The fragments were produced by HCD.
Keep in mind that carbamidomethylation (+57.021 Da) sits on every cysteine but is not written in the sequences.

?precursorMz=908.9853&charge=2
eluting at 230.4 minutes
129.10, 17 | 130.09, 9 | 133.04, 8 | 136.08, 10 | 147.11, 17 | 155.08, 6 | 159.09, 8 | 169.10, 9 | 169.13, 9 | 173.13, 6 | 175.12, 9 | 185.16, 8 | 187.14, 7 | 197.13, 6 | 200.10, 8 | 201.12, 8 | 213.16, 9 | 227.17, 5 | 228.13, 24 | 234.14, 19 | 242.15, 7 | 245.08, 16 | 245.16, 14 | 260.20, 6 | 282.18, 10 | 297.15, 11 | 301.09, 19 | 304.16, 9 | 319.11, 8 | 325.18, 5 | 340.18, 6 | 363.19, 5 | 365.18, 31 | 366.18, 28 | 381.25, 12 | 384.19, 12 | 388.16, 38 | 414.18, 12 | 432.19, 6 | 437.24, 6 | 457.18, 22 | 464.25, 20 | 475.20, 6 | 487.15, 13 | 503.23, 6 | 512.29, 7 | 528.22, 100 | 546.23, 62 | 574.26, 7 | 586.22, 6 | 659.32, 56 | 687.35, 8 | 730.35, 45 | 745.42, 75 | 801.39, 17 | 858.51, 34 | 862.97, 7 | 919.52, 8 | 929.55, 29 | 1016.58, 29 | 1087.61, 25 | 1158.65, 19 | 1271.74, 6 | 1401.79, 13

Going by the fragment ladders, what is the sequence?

At charge 2+, a precursor m/z of 908.9853 gives a neutral mass of 1815.956 Da.

The y-ion series, read from the C-terminus, with a start of 19.018 (water plus a proton):
y1 147.11: +128.09 = K
y2 234.14: +87.03 = S
y3 365.18: +131.04 = M
y4 464.25: +99.07 = V
y? 745.42: +281.17 = residues left unassigned
y? 858.51: +113.09 = L/I
y? 929.55: +71.04 = A
y? 1016.58: +87.03 = S
y? 1087.61: +71.03 = A
y? 1158.65: +71.04 = A
y? 1271.74: +113.09 = L/I
MH+ minus the last y ion: 545.22 = residues left unassigned

b series, N-terminal end first, starting from the mass of a proton (1.007):
b2 228.13: +227.12 = a mass that would fit A + R, or L/I + N, or Q + V
b3 388.16: +160.03 = C(+57.02)
b4 475.20: +87.04 = S
b5 546.23: +71.03 = A
b6 659.32: +113.09 = L/I
b7 730.35: +71.03 = A
b8 801.39: +71.04 = A

That gives [227.12 Da]CSALAASAL[281.17 Da]VMSK; these steps do not settle the rest. L is written for L/I.

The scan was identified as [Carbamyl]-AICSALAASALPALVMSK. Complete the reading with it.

[Carbamyl]-AI accounts for the 227.12 gap (calc. 227.127).
PAL accounts for the 281.17 gap (calc. 281.174).
The whole peptide comes to 1815.959 Da, against 1815.956 measured.

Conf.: 0.99
Peak assignments:
m/z 147.11: y1
m/z 234.14: y2
m/z 365.18: y3
m/z 464.25: y4
m/z 745.42: y7
m/z 858.51: y8
m/z 929.55: y9
m/z 1016.58: y10
m/z 1087.61: y11
m/z 1158.65: y12
m/z 1271.74: y13
m/z 228.13: b2
m/z 388.16: b3
m/z 475.20: b4
m/z 546.23: b5
m/z 659.32: b6
m/z 730.35: b7
m/z 801.39: b8
m/z 129.10: y1-H2O
m/z 130.09: y1-NH3
m/z 457.18: b4-H2O
m/z 528.22: b5-H2O
m/z 169.10: internal PA
m/z 185.16: internal LV-CO
m/z 213.16: internal LV
m/z 282.18: internal ALP
m/z 301.09: internal CSA-H2O
m/z 319.11: internal CSA
m/z 381.25: internal PALV
m/z 432.19: internal ICSA
m/z 512.29: internal PALVM
m/z 133.04: Imm-C(cam)